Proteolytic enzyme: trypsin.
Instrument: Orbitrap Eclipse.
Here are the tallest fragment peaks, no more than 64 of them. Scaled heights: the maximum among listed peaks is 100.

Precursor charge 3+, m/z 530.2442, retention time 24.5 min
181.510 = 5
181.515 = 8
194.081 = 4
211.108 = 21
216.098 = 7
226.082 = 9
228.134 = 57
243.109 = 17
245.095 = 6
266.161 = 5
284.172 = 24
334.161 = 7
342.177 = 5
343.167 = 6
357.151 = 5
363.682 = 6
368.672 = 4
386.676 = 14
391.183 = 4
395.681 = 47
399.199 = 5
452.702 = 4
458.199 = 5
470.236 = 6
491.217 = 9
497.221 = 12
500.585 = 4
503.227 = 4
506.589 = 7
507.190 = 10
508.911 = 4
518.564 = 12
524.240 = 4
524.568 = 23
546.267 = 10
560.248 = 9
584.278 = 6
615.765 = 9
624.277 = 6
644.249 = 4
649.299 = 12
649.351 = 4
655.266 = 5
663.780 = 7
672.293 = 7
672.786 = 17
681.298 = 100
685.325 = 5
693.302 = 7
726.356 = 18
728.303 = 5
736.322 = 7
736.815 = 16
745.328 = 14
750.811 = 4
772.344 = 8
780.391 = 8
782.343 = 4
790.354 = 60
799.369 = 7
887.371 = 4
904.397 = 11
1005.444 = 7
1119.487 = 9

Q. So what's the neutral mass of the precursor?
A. Subtract 1.00728 from the m/z and multiply the result by 3: 1587.711 Da.

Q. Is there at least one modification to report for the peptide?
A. Yes. Modification(s): oxidation on M9.

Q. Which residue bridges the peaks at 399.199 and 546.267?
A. The step is 147.068; phenylalanine (F) has residue mass 147.068 and matches it.

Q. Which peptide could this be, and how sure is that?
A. VQNQNTNPM(ox)FDHK, 0.99

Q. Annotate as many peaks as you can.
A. y2 284.17 | y3 399.20 | y4 546.27 | y5 693.30 | y6 790.35 | y6²⁺ 395.68 | y7 904.40 | y7²⁺ 452.70 | y8 1005.44 | y8²⁺ 503.23 | y9 1119.49 | y9²⁺ 560.25 | y10²⁺ 624.28 | y11²⁺ 681.30 | y12²⁺ 745.33 | y12³⁺ 497.22 | b2 228.13 | b3 342.18 | b4 470.24 | b5 584.28 | b6 685.33 | b7 799.37 | y2-H2O 266.16 | y6-CH4SO 726.36 | y6-H2O 772.34 | y6-CH4SO²⁺ 363.68 | y6-H2O²⁺ 386.68 | y7-NH3 887.37 | y10-NH3²⁺ 615.77 | y11-CH4SO²⁺ 649.30 | y11-H2O²⁺ 672.29 | y11-NH3²⁺ 672.79 | y12-H2O²⁺ 736.32 | y12-NH3²⁺ 736.82 | b2-NH3 211.11 | b7-NH3 782.34 | precursor-CH4SO³⁺ 508.91 | precursor-H2O³⁺ 524.24 | precursor-NH3³⁺ 524.57 | NT internal 216.10 | QN internal 243.11 | PM(ox) internal 245.10 | NQN internal 357.15 | NQNT internal 458.20 | PM(ox)FD internal 507.19 | PM(ox)FDH internal 644.25